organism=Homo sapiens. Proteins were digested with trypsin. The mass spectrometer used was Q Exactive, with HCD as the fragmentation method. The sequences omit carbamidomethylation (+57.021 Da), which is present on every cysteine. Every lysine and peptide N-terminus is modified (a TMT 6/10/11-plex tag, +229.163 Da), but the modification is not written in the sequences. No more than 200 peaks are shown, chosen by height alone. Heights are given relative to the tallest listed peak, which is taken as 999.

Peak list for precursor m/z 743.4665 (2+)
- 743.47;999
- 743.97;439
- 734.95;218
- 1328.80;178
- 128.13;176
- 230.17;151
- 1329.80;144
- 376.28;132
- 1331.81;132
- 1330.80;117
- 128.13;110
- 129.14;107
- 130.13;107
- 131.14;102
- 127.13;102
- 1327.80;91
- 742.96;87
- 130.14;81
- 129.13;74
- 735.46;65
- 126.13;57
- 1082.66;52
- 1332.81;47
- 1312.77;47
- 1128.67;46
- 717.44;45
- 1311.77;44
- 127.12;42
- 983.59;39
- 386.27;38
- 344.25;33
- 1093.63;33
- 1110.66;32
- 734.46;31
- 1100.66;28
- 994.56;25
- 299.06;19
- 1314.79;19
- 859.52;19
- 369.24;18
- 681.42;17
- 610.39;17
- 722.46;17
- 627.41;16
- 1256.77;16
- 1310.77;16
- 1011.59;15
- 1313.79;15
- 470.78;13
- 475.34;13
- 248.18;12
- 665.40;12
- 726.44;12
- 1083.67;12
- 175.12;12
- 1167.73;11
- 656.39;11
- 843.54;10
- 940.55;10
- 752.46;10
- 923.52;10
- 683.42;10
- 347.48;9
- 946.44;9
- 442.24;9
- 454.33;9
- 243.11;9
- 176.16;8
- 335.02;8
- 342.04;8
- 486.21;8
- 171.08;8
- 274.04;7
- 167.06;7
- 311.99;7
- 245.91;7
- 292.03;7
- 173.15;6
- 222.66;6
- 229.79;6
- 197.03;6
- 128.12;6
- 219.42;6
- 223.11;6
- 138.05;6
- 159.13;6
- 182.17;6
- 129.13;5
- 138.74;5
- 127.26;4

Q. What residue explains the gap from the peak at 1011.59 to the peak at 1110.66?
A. It works out to 99.07, which fits valine (V) (residue mass 99.07).

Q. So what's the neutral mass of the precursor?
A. Applying (m/z − 1.00728) × 2 yields 1484.918 Da.

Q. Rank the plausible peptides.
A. RLQAAGNAVK (confidence 0.99)

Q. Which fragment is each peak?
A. 126.13 reporter, 127.12 reporter, 127.13 reporter, 128.12 reporter, 128.13 reporter, 128.13 reporter, 129.13 reporter, 129.13 reporter, 129.14 reporter, 130.13 reporter, 130.14 reporter, 131.14 reporter, 230.17 whole tag, 243.11 AGN internal, 376.28 y1+, 386.27 b1+, 470.78 b7++, 475.34 y2+, 610.39 b3-NH3+, 627.41 b3+, 681.42 b4-NH3+, 717.44 y5+, 734.46 precursor-H2O++, 734.95 precursor-NH3++, 735.46 precursor-NH3++ M+1, 743.47 precursor++, 743.97 precursor++ M+1, 752.46 b5-NH3+, 859.52 y7+, 923.52 b7-NH3+, 940.55 b7+, 983.59 a8+, 994.56 b8-NH3+, 1011.59 b8+, 1082.66 a9+, 1083.67 a9+ M+1, 1093.63 b9-NH3+, 1100.66 y9+, 1110.66 b9+

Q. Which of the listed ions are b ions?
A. b1, b3, b7, b8 and b9.

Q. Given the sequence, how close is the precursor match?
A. Theory gives m/z 743.4669; the error is then -0.6 ppm.